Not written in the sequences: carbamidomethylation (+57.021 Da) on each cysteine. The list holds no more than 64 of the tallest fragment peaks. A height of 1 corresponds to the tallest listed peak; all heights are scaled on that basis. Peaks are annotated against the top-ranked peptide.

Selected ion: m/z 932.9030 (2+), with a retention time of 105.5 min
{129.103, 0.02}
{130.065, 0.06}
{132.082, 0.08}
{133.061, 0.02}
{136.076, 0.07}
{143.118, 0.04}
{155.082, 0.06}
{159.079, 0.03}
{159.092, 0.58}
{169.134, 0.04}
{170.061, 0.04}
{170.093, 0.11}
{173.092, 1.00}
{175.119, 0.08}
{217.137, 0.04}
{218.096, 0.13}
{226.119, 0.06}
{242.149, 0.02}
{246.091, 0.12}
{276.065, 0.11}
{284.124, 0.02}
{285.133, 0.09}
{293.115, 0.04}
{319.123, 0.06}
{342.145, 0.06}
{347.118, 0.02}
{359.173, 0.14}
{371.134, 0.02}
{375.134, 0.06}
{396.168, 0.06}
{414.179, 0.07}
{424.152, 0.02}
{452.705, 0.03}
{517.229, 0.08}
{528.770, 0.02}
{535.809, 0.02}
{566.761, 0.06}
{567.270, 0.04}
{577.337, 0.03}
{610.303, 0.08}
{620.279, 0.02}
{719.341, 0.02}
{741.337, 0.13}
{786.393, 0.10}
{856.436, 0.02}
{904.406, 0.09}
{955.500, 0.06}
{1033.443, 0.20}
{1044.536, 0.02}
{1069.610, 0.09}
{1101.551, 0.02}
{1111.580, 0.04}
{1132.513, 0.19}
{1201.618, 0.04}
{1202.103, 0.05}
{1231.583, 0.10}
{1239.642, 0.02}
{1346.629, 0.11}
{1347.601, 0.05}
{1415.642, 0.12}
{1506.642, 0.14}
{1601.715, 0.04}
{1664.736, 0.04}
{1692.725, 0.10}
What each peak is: [(136.076, "imm Y"), (155.082, "y2-H2O"), (159.092, "imm W"), (173.092, "y2"), (276.065, "int DC"), (285.133, "b2"), (293.115, "int YE"), (319.123, "int CW-CO"), (347.118, "int CW"), (359.173, "y3"), (375.134, "int VDC"), (396.168, "b3-H2O"), (414.179, "b3"), (424.152, "int MYE"), (452.705, "b7^2"), (517.229, "b8^2"), (566.761, "b9^2"), (610.303, "b5"), (620.279, "int PVMYE"), (719.341, "int PVMYEV"), (741.337, "b6"), (904.406, "b7"), (1033.443, "b8"), (1132.513, "b9"), (1231.583, "b10"), (1346.629, "b11"), (1506.642, "b12"), (1664.736, "a13"), (1692.725, "b13")]
Rank 1: HFEPVMYEVVDCWPG
Probability: 99%
Explained intensity: 68% | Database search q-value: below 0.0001 | Protein match: Antibiotic biosynthesis monooxygenase (Pden_1305, A1B1L6) | Position in protein: 93-107 | Organism: Paracoccus denitrificans | Neutral mass: 1863.791 Da | Order taken from the database: H1-F2, P4-V5, P14-G15

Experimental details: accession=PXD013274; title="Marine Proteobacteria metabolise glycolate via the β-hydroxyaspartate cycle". Sample organism: Paracoccus denitrificans PD1222. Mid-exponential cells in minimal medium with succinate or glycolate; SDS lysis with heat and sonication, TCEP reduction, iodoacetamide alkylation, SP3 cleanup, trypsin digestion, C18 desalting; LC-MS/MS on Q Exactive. The digesting enzyme was trypsin. Instrument | Q Exactive.